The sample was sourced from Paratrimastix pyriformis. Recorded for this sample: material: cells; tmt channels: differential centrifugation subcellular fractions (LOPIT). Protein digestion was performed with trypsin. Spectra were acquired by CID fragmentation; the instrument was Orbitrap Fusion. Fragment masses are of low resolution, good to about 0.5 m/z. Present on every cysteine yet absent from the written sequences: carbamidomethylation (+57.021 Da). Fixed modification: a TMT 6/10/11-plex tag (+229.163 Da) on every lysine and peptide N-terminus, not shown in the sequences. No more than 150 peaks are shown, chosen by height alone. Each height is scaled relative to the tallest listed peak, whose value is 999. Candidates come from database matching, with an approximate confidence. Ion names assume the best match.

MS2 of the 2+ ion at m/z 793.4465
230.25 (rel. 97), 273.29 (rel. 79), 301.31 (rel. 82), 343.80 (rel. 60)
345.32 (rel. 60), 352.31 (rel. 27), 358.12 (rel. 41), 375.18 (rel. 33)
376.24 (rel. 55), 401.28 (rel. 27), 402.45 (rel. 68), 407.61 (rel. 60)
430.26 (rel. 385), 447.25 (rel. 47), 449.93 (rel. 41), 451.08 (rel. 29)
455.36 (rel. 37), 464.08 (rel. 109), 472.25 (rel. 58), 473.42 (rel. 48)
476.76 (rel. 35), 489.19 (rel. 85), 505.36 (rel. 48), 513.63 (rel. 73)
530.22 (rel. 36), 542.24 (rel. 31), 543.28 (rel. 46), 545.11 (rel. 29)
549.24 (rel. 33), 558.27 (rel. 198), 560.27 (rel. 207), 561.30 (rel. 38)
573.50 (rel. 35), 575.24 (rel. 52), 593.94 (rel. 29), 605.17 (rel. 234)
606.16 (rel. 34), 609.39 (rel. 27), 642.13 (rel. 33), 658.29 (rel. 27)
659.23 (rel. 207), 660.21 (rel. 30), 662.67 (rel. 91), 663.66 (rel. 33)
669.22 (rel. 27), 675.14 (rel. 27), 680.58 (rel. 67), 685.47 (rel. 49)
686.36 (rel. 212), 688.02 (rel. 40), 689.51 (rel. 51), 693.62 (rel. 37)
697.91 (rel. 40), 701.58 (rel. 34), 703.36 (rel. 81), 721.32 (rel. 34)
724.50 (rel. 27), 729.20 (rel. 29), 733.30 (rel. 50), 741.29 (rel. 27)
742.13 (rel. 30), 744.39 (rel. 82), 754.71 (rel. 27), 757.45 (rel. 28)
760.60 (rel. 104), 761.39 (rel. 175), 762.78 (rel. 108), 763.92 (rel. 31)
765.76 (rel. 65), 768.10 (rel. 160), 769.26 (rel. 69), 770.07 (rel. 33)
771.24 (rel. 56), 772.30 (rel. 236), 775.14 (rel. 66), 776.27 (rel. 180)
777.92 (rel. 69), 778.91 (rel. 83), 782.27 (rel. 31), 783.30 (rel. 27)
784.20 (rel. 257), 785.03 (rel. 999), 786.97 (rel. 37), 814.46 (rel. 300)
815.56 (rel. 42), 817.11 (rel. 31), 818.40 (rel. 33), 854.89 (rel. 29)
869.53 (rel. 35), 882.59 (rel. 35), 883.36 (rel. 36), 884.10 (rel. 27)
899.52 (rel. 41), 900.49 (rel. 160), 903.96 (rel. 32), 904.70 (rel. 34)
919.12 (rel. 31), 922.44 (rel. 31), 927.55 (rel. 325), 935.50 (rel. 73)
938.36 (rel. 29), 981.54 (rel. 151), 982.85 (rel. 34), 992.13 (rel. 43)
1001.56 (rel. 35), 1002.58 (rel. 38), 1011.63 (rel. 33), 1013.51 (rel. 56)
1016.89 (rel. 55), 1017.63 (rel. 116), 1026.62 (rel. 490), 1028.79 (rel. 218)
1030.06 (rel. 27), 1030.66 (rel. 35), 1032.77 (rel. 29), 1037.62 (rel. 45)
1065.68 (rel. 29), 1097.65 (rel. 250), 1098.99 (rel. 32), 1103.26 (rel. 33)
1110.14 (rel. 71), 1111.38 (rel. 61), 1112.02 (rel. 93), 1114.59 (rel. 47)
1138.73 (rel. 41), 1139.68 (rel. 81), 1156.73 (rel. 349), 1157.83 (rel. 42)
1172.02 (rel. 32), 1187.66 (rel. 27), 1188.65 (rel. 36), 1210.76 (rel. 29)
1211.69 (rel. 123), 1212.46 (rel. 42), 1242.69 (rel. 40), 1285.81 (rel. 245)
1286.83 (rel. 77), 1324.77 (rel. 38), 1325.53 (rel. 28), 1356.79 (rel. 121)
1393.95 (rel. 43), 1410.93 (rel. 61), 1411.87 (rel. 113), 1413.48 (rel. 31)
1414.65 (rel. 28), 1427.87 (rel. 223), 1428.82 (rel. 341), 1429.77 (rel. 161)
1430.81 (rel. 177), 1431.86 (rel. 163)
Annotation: 375.18 y3; 489.19 y4; 560.27 y5; 659.23 y6; 772.30 y7; 900.49 y8; 1028.79 y9; 1156.73 y10; 1285.81 y11; 301.31 b1; 430.26 b2; 558.27 b3; 686.36 b4; 814.46 b5; 927.55 b6; 1026.62 b7; 1097.65 b8; 1211.69 b9; 1324.77 b10; 1411.87 b11; 882.59 y8-H2O; 1138.73 y10-H2O; 1139.68 y10-NH3; 273.29 a1; 561.30 y5 isotope; 660.21 y6 isotope; 815.56 b5 isotope; 1157.83 y10 isotope; 1286.83 y11 isotope
First choice: AEQQQLVANLSR [0.99]
Elemental formula: C64[13C]4H117N20[15N]O22; Theoretical neutral mass: 1584.8787 Da; Error: -0.1 ppm; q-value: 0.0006; Protein match: Uncharacterized protein (PAPYR_10568, A0ABQ8U9W2); Residues: 753-764; Organism: Paratrimastix pyriformis